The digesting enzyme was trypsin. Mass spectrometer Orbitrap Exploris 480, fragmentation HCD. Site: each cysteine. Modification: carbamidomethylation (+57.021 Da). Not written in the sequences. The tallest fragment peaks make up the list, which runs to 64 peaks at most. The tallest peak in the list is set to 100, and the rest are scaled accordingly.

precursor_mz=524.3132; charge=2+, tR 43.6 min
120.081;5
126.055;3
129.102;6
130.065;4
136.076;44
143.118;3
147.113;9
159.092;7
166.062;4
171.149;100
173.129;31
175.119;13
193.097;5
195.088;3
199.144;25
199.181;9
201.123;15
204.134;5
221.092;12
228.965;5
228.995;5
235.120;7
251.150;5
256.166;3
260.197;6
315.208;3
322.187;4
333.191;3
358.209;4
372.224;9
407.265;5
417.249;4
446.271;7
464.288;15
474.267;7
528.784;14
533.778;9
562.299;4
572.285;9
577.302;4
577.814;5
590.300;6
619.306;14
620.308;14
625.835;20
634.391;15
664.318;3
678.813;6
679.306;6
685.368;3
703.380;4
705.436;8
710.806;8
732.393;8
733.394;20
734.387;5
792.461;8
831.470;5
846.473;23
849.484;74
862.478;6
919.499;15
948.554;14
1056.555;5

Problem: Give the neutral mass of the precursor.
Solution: Using (m/z − 1.00728) × 2, the mass is 1046.612 Da.

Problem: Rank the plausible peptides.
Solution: VVGSAGIGFIK
Assignment confidence: 0.99

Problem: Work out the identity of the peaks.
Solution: 120.081 -> imm(F); 129.102 -> y1-H2O; 147.113 -> y1; 171.149 -> a2; 199.144 -> b2; 256.166 -> b3; 260.197 -> y2; 407.265 -> y3; 464.288 -> y4; 634.391 -> y6; 705.436 -> y7; 792.461 -> y8; 831.470 -> y9-H2O; 849.484 -> y9; 948.554 -> y10

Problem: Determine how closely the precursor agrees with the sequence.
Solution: Expected m/z 524.3135; deviation -0.6 ppm.